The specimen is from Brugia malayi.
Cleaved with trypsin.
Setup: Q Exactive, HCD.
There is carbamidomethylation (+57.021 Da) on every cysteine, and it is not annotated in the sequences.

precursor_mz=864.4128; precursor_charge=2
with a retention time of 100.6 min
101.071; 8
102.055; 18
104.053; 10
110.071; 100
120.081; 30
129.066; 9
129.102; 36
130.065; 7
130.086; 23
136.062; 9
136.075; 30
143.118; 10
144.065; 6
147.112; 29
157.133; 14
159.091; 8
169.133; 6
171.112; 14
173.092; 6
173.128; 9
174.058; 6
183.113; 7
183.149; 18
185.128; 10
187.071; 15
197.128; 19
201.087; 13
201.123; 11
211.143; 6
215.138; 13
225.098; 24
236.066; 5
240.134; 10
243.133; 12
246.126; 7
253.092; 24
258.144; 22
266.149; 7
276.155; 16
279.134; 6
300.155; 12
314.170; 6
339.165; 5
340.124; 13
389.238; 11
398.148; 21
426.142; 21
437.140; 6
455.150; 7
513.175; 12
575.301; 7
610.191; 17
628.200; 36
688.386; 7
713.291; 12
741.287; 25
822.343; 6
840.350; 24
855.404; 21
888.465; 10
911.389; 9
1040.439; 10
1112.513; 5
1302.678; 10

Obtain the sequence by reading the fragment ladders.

The neutral mass calculated from the precursor m/z 864.4128 and charge 2+ is 1726.811 Da.

The y ions, taken from the C-terminus, build up from water plus a proton (19.018):
y1 147.112: +128.094 = K
y2 276.155: +129.043 = E
y3 389.238: +113.083 = L/I
y? 575.301: +186.063 = maybe W, or A + D, or E + G; order not shown
y? 688.386: +113.085 = L/I
y? 888.465: +200.079 = maybe A + E; order not shown
y? 1302.678: +414.213 = a stretch that the mass alone does not identify
The gap from the last y ion to the whole peptide (MH+) is 425.14, which corresponds to a stretch that the mass alone does not identify

From the N-terminus, the b series, with one proton (1.007) as its origin:
b1 174.058: +173.051 = M with the terminal +42.01
b3 426.142: +252.084 = maybe D + H; order not shown
b4 513.175: +87.033 = S
b5 628.200: +115.025 = D
b6 741.287: +113.087 = L/I
b7 840.350: +99.063 = V
b8 911.389: +71.039 = A
b9 1040.439: +129.050 = E

Result: [Acetyl]-M[252.084 Da]SDLVAEL[186.063 Da]LEK, incomplete where a mass is shown. L stands for leucine or isoleucine, which have the same mass.

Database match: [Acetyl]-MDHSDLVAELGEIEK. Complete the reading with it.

The gap of 252.084 is DH, calculated 252.086.
The gap of 186.063 is GE, calculated 186.064.
Whole peptide: calculated 1726.808 Da, measured 1726.811.

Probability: 99%
Fragment assignments: 102.055: imm(E), 104.053: imm(M), 110.071: imm(H), 129.102: y1-H2O, 130.086: y1-NH3, 143.118: internal VA-CO, 147.112: y1, 171.112: internal VA, 173.092: internal AE-CO, 174.058: b1, 187.071: internal GE, 201.087: internal AE, 215.138: internal EL-CO, 225.098: internal HS, 243.133: internal EL, 253.092: internal DH, 258.144: y2-H2O, 276.155: y2, 300.155: internal VAE, 314.170: internal AEL, 340.124: internal DHS, 389.238: y3, 398.148: a3, 426.142: b3, 455.150: internal DHSD, 513.175: b4, 575.301: y5, 610.191: b5-H2O, 628.200: b5, 688.386: y6, 713.291: a6, 741.287: b6, 822.343: b7-H2O, 840.350: b7, 855.404: precursor-H2O^2, 888.465: y8, 911.389: b8, 1040.439: b9, 1302.678: y12